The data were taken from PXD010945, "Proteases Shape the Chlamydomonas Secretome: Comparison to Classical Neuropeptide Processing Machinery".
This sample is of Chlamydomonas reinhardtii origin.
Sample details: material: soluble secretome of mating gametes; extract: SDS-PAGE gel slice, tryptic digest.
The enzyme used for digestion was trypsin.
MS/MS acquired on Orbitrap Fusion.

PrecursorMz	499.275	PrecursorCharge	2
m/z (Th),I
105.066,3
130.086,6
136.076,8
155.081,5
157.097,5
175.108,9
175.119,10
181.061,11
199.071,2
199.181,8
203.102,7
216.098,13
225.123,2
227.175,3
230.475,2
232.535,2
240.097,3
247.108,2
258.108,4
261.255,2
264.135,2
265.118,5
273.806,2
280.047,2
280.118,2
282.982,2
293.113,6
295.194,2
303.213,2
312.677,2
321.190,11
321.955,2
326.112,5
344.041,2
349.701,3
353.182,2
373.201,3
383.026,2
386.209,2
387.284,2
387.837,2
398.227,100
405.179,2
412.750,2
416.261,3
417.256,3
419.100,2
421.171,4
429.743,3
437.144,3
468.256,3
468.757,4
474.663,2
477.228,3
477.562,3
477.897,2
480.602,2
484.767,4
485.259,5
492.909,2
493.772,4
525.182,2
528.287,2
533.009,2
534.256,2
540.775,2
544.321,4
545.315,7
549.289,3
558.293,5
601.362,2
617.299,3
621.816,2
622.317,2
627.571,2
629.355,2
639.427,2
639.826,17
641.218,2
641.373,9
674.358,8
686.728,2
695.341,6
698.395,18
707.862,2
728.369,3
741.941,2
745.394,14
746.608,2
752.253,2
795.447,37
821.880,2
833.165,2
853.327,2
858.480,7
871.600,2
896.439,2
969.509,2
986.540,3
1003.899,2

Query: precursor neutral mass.
996.535 Da, obtained as 2 × (m/z − 1.00728).

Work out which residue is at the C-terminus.
Arginine, symbol R.

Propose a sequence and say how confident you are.
TTPGPQQLR (99%)

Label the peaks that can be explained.
mz,ion
155.08,int PG
175.11,a2
175.12,y1
203.10,b2
312.68,y5-NH3++
321.19,y5++
349.70,y6++
353.18,int TPGP
398.23,y7++
416.26,y3
544.32,y4
641.37,y5
698.40,y6
795.45,y7

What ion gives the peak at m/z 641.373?
The peak at m/z 641.373 belongs to y5, i.e. the last 5 residues (PQQLR), charge 1+.

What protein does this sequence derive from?
Uncharacterized protein (CHLRE_09g396438v5, A0A2K3DEL6), residues 1413 to 1421.